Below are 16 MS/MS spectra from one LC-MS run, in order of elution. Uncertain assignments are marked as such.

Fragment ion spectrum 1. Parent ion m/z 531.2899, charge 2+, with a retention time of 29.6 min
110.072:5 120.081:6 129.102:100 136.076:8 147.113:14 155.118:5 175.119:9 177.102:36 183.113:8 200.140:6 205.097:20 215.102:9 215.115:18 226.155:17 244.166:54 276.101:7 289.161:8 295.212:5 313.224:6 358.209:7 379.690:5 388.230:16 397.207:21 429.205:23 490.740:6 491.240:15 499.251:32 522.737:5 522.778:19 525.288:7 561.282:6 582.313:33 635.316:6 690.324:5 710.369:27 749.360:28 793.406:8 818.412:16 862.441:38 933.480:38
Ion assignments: -
Interpretation: no peptide assigned
Measured neutral mass: 1060.565 Da

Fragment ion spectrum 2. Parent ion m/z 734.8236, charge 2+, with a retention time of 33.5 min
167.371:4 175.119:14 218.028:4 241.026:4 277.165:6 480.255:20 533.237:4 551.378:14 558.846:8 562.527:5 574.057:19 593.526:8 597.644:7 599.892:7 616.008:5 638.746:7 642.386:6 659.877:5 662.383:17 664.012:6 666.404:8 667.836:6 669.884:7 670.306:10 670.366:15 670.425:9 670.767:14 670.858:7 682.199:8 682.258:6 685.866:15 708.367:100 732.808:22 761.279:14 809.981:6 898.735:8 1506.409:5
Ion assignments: 175.12 y1 +R; 480.26 y4 +AFS
Interpretation: SNGC(cam)PQC(cam)GKAFSR (0.60); something unlisted (0.40)
Measured neutral mass: 1467.633 Da

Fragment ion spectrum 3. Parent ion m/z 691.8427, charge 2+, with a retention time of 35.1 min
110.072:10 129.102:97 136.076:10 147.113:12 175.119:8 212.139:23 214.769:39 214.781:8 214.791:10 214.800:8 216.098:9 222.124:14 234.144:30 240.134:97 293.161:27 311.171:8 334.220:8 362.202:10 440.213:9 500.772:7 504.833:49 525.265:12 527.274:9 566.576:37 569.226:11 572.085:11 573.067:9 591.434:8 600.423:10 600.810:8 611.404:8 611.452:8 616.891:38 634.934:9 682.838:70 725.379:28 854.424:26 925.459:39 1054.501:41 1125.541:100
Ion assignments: -
Interpretation: none found
Measured neutral mass: 1381.671 Da

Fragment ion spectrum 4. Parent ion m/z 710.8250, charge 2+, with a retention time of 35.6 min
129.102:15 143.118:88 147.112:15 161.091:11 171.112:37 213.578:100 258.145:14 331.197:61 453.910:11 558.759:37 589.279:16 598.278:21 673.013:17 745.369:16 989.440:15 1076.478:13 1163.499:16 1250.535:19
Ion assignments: -
Interpretation: no reliable match
Measured neutral mass: 1419.635 Da

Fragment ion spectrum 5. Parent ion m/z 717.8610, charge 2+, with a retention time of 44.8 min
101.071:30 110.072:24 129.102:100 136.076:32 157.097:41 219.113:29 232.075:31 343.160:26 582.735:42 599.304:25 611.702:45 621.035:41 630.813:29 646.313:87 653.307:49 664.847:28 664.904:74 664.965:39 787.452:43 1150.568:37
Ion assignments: 787.45 y7; 1150.57 y10 +TDM(ox); 157.10 b2 +GV; 630.81 y11-18(2+); 129.10 a2; 101.07 imm(Q)
Interpretation: GVQTDM(ox)PIITSEK (0.90)
PTMs: oxidation on M6; Elemental formula: C60H103N15O23S; Share of listed intensity explained: 33%; Cleavages seen: 3 of 12; Organism: Mus musculus; Measured neutral mass: 1433.707 Da

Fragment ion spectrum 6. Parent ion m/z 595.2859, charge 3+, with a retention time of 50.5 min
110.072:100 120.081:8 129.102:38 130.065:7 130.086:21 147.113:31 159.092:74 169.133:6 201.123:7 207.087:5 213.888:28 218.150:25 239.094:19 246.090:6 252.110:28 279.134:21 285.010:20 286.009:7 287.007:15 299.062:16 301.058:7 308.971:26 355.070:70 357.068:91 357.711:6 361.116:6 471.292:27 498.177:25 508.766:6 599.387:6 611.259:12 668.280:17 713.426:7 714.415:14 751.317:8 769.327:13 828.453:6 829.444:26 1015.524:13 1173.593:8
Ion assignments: -
Interpretation: unidentified
Measured neutral mass: 1782.836 Da

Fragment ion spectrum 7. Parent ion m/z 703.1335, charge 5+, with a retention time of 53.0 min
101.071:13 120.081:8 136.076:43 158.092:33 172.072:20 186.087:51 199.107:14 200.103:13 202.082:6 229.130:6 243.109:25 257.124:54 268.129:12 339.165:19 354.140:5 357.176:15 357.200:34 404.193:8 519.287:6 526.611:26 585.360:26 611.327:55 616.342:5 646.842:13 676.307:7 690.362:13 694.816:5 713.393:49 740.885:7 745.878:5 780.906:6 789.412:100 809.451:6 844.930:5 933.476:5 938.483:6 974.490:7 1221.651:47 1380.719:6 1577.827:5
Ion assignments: 585.36 y5; 809.45 y7 +SH; 519.29 y9(2+) +VE; 1221.65 y11 +PS; 611.33 y11(2+); 646.84 y12(2+) +A; 690.36 y13(2+) +S; 740.89 y14(2+) +T; 1577.83 y15 +P; 789.41 y15(2+); 526.61 y15(3+); 974.49 y19(2+); 186.09 b2 +NA; 257.12 b3 +A; 404.19 b4 +F; 676.31 b7 +GQS; 780.91 y15-17(2+); 844.93 y16-17(2+); 158.09 a2; 229.13 a3; 172.07 internal GN; 199.11 internal PT; 200.10 internal AQ; 202.08 internal NS; 243.11 internal GAN; 354.14 internal ESH; 357.18 internal PTSA; 101.07 imm(Q); 120.08 imm(F)
Interpretation: NAAFGQSGGANSDSNSVGNAQPTSAPSVESHPVLEK (0.90)
PTMs: none; Elemental formula: C145H227N45O57; Share of listed intensity explained: 76%; Cleavages seen: 13 of 35; Organism: Mus musculus; Measured neutral mass: 3510.631 Da

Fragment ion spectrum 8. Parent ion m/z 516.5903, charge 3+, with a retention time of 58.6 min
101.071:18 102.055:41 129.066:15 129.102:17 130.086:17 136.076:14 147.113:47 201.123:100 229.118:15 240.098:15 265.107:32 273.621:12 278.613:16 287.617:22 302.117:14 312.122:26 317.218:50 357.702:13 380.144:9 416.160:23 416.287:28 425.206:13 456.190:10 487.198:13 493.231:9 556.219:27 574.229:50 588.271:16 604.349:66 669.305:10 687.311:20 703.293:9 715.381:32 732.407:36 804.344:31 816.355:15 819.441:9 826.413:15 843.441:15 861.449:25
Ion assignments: 147.11 y1 +K; 317.22 y3 +GL; 416.29 y4 +V; 604.35 y6 +GM; 732.41 y7 +Q; 861.45 y8 +E; 487.20 b5; 574.23 b6 +S; 687.31 b7 +L; 816.36 b8 +E; 129.10 y1-18; 130.09 y1-17; 715.38 y7-17; 843.44 y8-18; 556.22 b6-18; 669.31 b7-18; 201.12 internal SL; 302.12 internal PGM(ox); 416.16 internal PGM(ox)N; 101.07 imm(Q); 102.06 imm(E)
Interpretation: APGM(ox)NSLEQGMVGLK (0.98)
PTMs: oxidation on M4; Elemental formula: C64H110N18O22S2; Share of listed intensity explained: 69%; Cleavages seen: 8 of 14; Organism: Mus musculus; Measured neutral mass: 1546.749 Da

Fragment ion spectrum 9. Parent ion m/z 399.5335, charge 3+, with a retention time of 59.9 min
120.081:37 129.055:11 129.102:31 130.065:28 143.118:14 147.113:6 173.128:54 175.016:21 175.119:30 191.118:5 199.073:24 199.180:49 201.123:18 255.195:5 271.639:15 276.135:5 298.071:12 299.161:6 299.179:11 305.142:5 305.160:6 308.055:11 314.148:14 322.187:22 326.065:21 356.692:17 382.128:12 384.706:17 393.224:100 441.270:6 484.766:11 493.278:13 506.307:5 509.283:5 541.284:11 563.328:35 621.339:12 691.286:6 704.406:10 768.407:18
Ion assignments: -
Interpretation: no reliable match
Measured neutral mass: 1195.579 Da

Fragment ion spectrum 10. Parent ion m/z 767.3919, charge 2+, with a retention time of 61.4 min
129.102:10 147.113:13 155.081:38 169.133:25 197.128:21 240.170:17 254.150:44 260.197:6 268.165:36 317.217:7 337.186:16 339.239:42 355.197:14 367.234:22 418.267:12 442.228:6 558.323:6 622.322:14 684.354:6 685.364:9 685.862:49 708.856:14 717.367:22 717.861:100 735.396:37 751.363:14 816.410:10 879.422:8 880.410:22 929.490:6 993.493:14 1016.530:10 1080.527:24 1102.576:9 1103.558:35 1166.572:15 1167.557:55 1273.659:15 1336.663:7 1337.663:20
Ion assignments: -
Interpretation: unassigned
Measured neutral mass: 1532.769 Da
Seems to contain ions of: VPGISSIEQGM(ox)TGLK (2+), giving 147.11 y1; 197.13 b2; 254.15 b3; 260.20 y2; 317.22 y3; 367.23 b4; 418.27 y4; 622.32 y6; 879.42 y8; 1166.57 y11

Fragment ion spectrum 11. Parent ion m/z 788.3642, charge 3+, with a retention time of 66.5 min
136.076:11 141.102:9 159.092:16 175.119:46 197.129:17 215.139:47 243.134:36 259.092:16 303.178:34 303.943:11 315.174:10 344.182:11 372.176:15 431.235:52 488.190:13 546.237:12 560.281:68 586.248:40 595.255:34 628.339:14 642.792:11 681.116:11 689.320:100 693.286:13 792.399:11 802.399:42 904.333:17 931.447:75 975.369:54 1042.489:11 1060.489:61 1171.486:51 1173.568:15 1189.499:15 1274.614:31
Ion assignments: -
Interpretation: none found
Measured neutral mass: 2362.071 Da

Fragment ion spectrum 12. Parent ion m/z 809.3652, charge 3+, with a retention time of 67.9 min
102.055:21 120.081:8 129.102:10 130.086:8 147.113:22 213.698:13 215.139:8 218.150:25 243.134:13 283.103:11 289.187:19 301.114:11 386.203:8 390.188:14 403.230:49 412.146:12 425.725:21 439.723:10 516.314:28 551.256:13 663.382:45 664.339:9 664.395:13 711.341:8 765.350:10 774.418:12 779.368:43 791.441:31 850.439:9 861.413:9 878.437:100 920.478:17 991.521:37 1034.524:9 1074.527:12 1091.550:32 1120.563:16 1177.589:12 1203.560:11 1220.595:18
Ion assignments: 147.11 y1 +K; 765.35 y6; 878.44 y7 +L; 439.72 y7(2+); 129.10 y1-18; 130.09 y1-17; 861.41 y7-17; 102.06 a1; 120.08 imm(F)
Interpretation: EGC(cam)RETEVTNGSNGGLEFNPMK (0.40); something unlisted (0.60)
Measured neutral mass: 2425.074 Da

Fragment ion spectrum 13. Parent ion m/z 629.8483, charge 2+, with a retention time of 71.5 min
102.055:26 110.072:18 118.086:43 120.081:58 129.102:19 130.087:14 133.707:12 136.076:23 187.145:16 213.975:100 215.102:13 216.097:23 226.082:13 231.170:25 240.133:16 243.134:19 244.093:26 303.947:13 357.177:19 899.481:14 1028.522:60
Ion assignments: -
Interpretation: no confident match
Measured neutral mass: 1257.682 Da

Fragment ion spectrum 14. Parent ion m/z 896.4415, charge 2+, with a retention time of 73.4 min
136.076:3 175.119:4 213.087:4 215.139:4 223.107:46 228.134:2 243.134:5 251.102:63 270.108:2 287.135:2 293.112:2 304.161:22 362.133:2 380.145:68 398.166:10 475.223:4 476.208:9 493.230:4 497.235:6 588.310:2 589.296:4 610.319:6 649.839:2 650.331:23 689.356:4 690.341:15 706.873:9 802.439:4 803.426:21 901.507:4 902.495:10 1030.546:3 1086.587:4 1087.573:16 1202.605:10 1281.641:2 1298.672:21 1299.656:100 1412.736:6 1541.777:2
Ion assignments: -
Interpretation: no peptide assigned
Measured neutral mass: 1790.868 Da

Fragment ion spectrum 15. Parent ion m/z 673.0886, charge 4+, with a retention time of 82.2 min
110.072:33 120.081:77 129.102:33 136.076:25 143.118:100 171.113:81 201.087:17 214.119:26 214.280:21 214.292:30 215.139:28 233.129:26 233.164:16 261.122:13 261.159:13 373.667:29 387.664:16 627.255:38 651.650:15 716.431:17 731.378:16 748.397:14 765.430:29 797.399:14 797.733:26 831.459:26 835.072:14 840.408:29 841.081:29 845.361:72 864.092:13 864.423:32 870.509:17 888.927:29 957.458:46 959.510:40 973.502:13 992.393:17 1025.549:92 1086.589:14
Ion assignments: -
Interpretation: none found
Measured neutral mass: 2688.325 Da

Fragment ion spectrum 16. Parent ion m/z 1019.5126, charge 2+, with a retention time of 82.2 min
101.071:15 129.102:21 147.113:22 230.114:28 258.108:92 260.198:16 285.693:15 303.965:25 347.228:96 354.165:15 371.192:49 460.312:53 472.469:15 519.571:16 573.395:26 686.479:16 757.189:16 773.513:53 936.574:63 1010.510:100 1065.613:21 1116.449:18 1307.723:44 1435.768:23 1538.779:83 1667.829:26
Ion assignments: -
Interpretation: no reliable match
Measured neutral mass: 2037.011 Da

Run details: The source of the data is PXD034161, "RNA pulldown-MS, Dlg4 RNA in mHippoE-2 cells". The material is from Mus musculus. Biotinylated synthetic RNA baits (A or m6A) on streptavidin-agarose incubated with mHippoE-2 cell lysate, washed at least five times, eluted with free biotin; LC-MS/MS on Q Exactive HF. Recorded for this sample: strain: mHippoE-2; material: hippocampal cell line lysate; extract: RNA pulldown, streptavidin-agarose, biotin elution. For digestion, trypsin was used. Instrument | Q Exactive HF.